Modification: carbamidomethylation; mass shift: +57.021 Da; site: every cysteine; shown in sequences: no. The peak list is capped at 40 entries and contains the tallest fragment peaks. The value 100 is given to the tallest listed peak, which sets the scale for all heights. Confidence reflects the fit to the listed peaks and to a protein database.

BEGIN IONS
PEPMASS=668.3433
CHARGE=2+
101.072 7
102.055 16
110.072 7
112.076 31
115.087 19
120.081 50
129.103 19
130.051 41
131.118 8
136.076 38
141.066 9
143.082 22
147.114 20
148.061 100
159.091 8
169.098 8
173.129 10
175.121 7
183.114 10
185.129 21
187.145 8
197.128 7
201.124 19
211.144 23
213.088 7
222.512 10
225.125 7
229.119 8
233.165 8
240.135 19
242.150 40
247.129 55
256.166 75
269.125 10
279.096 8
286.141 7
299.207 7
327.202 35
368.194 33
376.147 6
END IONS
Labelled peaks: 148.061: y1 +E | 247.129: y2 +V | 143.082: b2 +AA | 256.166: b3 +L | 327.202: b4 +A | 130.051: y1-H2O | 229.119: y2-H2O | 115.087: a2 | 299.207: a4 | 173.129: internal TV-CO | 183.114: internal TV-H2O | 185.129: internal AL | 201.124: internal TV | 279.096: internal DY | 286.141: internal AVD | 102.055: Imm-E | 136.076: Imm-Y
Sequence: AALAVDYVGAGTVE
Match confidence: 75%
Observed mass: 1334.672 Da

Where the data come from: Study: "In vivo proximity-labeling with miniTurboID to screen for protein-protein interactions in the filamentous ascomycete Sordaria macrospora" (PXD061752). The specimen is from Sordaria macrospora. The sample: material: mycelium, biotin affinity-enriched proteins; medium: Biomalt maize medium. Protease used: trypsin. Instrument: Q Exactive HF. Fragment m/z values are singly charged equivalents where a charge could be assigned, and as recorded otherwise.